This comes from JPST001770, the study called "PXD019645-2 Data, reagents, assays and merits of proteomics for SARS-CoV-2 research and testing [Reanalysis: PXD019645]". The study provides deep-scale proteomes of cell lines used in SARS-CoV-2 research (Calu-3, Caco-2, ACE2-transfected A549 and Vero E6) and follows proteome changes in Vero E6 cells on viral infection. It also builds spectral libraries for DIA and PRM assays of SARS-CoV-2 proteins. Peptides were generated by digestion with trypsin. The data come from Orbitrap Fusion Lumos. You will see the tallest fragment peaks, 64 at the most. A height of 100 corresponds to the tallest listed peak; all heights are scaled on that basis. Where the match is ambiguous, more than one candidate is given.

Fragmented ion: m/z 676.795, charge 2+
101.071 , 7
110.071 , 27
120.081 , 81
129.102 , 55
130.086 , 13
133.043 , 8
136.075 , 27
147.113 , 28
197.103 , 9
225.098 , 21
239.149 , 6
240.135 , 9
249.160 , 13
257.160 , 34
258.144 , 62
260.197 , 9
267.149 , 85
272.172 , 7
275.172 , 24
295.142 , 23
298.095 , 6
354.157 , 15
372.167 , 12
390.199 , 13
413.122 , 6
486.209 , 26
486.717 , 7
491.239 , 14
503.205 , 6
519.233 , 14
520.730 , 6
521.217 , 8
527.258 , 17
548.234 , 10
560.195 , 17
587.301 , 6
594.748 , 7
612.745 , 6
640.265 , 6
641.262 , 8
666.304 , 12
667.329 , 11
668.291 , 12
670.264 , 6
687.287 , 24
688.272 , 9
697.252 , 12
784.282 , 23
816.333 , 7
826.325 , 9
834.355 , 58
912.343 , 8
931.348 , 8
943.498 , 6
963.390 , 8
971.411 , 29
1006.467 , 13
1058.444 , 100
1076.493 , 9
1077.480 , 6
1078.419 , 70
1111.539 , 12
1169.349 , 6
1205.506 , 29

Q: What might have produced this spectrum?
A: FFSHFC[Carbamidomethyl]HDQK
Certainty: firm

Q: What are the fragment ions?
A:
Q immonium 101.071
H immonium 110.071
F immonium 120.081
y1-H2O 129.102
y1-NH3 130.086
C(cam) immonium 133.043
y1 147.113
internal SH-CO 197.103
internal SH 225.098
y2-H2O 257.160
y2-NH3 258.144
a2 267.149
y2 275.172
b2 295.142
internal C[Carbamidomethyl]H 298.095
internal FSH-H2O 354.157
internal FSH 372.167
y3 390.199
internal C[Carbamidomethyl]HD 413.122
y7^2+ 486.209
a4 491.239
b4 519.233
y8-NH3^2+ 521.217
y4 527.258
internal FC[Carbamidomethyl]HD 560.195
b5 666.304
y5-NH3 670.264
y5 687.287
y6-H2O 816.333
b6 826.325
y6 834.355
b7 963.390
y7 971.411
y8 1058.444
b8 1078.419
y9 1205.506